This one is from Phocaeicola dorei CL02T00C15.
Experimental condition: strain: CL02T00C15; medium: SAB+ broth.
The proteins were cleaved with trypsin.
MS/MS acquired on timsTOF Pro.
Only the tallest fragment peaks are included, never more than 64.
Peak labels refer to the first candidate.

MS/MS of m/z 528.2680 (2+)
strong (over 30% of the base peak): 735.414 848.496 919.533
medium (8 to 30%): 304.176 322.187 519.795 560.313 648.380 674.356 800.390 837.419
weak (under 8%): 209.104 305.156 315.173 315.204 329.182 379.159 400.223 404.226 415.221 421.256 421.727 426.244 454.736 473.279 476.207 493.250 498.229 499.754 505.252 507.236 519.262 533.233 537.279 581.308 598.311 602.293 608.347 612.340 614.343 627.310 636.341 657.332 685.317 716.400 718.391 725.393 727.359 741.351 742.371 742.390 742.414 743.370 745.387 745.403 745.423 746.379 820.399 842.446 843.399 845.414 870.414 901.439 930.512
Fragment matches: 473.279 is y4 | 560.313 is y5 +S | 674.356 is y6 +N | 837.419 is y7 +Y | 657.332 is y6-NH3 | 820.399 is y7-NH3 | 519.262 is prec-H2O 2+
Sequences that fit:
  AFYNSQLGR (confidence 90%)
PTMs: none; Monoisotopic mass: 1054.5196 Da; Precursor error: +1.8 ppm; Measured neutral mass: 1054.521 Da; Residues the ladder does not order: A1-F2, Q6-R9
Likely also present: HALSQVVFR (2+), giving 209.104 is b2 | 322.187 is b3 | 421.256 is y3 | 537.279 is b5 | 648.380 is y5 | 735.414 is b7 | 848.496 is y7 | 919.533 is y8